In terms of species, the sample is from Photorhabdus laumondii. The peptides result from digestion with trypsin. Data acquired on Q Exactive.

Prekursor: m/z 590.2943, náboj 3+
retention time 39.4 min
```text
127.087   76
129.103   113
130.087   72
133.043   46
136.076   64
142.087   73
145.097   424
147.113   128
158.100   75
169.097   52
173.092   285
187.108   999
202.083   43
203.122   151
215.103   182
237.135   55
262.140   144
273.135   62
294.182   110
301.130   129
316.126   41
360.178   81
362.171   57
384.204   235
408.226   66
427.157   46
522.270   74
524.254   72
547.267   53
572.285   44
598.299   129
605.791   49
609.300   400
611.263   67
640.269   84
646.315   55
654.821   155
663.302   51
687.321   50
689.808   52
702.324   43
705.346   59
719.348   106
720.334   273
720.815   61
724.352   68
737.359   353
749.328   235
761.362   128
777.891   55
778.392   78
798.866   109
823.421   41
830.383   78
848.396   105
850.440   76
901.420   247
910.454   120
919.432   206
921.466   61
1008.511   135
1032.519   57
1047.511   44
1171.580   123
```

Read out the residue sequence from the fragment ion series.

The neutral mass calculated from the precursor m/z 590.2943 and charge 3+ is 1767.861 Da.

y ions in order from the C-terminus, measured from water plus a proton (19.018):
y1 147.113: +128.095 = K
y2 294.182: +147.069 = F
y3 408.226: +114.044 = N
y4 522.270: +114.044 = N
y5 609.300: +87.030 = S
y6 737.359: +128.059 = Q
y7 850.440: +113.081 = L/I
y9 1008.511: +158.071 = a mass that would fit A + S, or G + T
y10 1171.580: +163.069 = Y
Whole peptide (MH+) minus the last y ion: 597.29 = a gap, not read here

The b ions, taken from the N-terminus, build up from a proton (1.007):
b2 215.103: +214.096 = a mass that would fit D + V
b3 362.171: +147.068 = F
b5 598.299: +236.128 = a mass that would fit H + V
b6 761.362: +163.063 = Y
b7 848.396: +87.034 = S
b8 919.432: +71.036 = A
b9 1032.519: +113.087 = L/I

Partial sequence: <214.096>F<236.128>YSALQSNNFK. Mass does not tell L from I, so L stands for either.

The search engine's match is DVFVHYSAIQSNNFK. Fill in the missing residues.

214.096 Da is DV, whose residues add up to 214.095.
236.128 Da is VH, whose residues add up to 236.127.
The peptide's calculated mass is 1767.858 Da.

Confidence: very strong, 99%
Matched peaks:
129.10	y1-H2O
130.09	y1-NH3
136.08	Imm-Y
147.11	y1
187.11	a2
202.08	int(SN)
215.10	b2
237.14	int(VH)
273.14	int(HY-CO)
294.18	y2
301.13	int(HY)
316.13	int(SNN)
360.18	y6-H2O++
362.17	b3
384.20	int(FVH)
408.23	y3
522.27	y4
547.27	int(FVHY)
598.30	b5
609.30	y5
654.82	y11++
719.35	y6-H2O
720.33	y6-NH3
737.36	y6
761.36	b6
777.89	y13++
778.39	y13++ iso1
830.38	b7-H2O
848.40	b7
850.44	y7
901.42	b8-H2O
919.43	b8
1008.51	y9
1032.52	b9
1171.58	y10